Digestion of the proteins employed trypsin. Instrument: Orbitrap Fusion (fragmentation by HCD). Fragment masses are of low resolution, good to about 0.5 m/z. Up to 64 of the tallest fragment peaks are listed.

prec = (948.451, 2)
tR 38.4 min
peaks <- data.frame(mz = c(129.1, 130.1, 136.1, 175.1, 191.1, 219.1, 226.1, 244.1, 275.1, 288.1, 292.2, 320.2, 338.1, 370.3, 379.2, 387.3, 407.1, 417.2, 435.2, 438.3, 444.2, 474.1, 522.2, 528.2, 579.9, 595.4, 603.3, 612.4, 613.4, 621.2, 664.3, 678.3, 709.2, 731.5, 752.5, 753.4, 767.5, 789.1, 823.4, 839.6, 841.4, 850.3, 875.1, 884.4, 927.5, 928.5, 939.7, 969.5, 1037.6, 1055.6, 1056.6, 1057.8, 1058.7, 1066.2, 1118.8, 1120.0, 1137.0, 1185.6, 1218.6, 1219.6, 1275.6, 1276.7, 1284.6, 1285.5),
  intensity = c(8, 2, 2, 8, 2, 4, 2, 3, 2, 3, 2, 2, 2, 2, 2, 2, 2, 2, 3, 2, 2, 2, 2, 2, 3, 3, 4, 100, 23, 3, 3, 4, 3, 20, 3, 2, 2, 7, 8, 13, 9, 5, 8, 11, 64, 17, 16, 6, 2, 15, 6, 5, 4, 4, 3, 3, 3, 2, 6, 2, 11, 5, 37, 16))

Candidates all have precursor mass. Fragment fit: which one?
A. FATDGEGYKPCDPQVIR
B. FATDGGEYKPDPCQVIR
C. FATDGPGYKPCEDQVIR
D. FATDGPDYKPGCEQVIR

FATDGEGYKPCDPQVIR, candidate A.

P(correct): 99%
Annotation: 612.4 y5, 927.5 y8, 1284.6 b12, 613.4 y5+i, 731.5 y13²⁺, 928.5 y8+i, 1285.5 b12+i, 939.7 p-H2O²⁺, 1055.6 y9, 839.6 y15²⁺, 1275.6 y11, 841.4 b8, 175.1 y1, 823.4 b8-H2O, 789.1 y14²⁺, 1218.6 y10, 969.5 b9, 1056.6 y9+i, 1276.7 y11+i, 678.3 b7, 219.1 b2, 603.3 b6-H2O, 435.2 b4, 621.2 b6, 288.1 y2, 595.4 y5-NH3, 387.3 y3, 191.1 a2, 1219.6 y10+i, 1037.6 y9-H2O, 320.2 b3, 417.2 b4-H2O, 370.3 y3-NH3, 474.1 b5-H2O, 136.1 imm. Y, 292.2 a3